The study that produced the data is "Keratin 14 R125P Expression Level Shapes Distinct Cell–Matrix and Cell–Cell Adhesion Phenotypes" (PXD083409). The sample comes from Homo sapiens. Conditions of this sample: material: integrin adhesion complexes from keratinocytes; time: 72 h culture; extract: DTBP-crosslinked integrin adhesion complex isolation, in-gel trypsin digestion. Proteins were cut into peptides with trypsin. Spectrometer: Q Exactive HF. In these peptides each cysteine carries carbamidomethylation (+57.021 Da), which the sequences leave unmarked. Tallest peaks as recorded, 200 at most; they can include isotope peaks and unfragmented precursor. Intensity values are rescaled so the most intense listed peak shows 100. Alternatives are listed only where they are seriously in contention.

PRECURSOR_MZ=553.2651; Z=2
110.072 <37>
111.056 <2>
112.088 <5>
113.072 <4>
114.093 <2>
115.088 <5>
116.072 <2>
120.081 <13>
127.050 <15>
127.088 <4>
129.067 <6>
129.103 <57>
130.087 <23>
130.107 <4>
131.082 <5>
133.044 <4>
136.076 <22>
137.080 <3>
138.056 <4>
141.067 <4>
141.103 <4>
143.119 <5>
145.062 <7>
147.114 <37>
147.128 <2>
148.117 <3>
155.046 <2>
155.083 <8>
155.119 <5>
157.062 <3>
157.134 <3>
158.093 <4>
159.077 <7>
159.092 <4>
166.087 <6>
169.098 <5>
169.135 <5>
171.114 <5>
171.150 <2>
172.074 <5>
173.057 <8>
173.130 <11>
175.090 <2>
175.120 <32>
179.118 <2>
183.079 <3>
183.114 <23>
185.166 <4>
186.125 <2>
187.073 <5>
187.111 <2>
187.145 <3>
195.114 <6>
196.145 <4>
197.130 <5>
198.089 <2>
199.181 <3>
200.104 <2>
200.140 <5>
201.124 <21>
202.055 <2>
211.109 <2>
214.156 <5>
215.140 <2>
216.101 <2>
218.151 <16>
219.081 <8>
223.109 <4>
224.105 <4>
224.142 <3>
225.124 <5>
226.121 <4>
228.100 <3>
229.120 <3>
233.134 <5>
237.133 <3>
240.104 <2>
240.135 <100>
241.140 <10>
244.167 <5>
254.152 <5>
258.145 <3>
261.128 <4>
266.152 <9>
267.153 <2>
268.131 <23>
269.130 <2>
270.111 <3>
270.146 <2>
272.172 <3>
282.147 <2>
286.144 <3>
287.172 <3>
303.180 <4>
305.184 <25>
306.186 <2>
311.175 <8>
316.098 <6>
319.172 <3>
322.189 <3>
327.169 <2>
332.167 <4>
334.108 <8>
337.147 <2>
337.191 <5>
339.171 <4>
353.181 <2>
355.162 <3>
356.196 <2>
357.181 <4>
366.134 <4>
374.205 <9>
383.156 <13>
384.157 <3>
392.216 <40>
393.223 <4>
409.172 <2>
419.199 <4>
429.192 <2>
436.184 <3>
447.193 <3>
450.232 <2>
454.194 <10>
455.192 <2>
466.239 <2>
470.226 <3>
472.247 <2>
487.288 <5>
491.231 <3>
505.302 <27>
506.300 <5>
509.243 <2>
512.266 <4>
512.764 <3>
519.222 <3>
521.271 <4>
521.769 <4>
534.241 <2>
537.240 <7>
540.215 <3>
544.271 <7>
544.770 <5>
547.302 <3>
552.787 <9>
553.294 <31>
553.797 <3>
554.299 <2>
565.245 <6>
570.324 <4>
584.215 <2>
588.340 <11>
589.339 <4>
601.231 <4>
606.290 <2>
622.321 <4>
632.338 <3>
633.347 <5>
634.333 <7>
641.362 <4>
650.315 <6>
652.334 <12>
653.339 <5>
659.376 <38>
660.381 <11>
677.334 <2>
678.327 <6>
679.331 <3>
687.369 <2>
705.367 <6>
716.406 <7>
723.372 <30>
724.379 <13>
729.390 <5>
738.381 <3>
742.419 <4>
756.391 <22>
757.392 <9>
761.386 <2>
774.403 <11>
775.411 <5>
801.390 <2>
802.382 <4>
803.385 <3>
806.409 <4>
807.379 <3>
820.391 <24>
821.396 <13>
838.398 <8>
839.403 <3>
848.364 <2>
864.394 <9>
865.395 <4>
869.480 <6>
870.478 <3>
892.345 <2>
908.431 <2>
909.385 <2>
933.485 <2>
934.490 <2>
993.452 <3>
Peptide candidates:
- GDID[Dehydrated]AM[Oxidation]ISSAK (80%)
- GD[Dehydrated]IDAM[Oxidation]ISSAK (5%)
- another sequence or form (15%)
The peaks do not settle the modification site.
Protein match: Laminin subunit alpha-3 (LAMA3, Q16787)
Position in protein: 2279-2289
Species: Homo sapiens
Observed mass: 1104.516 Da
Fragment ions (top candidate): 129.103 -> y1-H2O, 130.087 -> y1-NH3, 130.107 -> y1-H2O+i, 145.062 -> a2, 147.114 -> y1, 148.117 -> y1+i, 155.046 -> b2-H2O, 173.057 -> b2, 200.140 -> y2-H2O, 201.124 -> y2-NH3, 218.151 -> y2, 258.145 -> a3, 268.131 -> b3-H2O, 282.147 -> internal ID[Dehydrated]A, 286.144 -> b3, 287.172 -> y3-H2O, 305.184 -> y3, 306.186 -> y3+i, 316.098 -> internal D[Dehydrated]AM[Oxidation], 332.167 -> internal AM[Oxidation]I, 353.181 -> y7-H2O^2, 355.162 -> a4, 374.205 -> y4-H2O, 383.156 -> b4, 384.157 -> b4+i, 392.216 -> y4, 393.223 -> y4+i, 419.199 -> internal AM[Oxidation]IS, 436.184 -> b5-H2O, 454.194 -> b5, 487.288 -> y5-H2O, 505.302 -> y5, 521.271 -> prec-CH4SO^2, 521.769 -> prec-CH4SO^2+i, 588.340 -> y6-CH4SO, 589.339 -> y6-CH4SO+i, 601.231 -> b6, 634.333 -> y6-H2O, 650.315 -> b7-CH4SO, 652.334 -> y6, 653.339 -> y6+i, 659.376 -> y7-CH4SO, 660.381 -> y7-CH4SO+i, 705.367 -> y7-H2O, 723.372 -> y7, 724.379 -> y7+i, 756.391 -> y8-CH4SO, 757.392 -> y8-CH4SO+i, 802.382 -> y8-H2O, 803.385 -> y8-H2O+i, 820.391 -> y8, 821.396 -> y8+i, 869.480 -> y9-CH4SO, 870.478 -> y9-CH4SO+i, 933.485 -> y9, 934.490 -> y9+i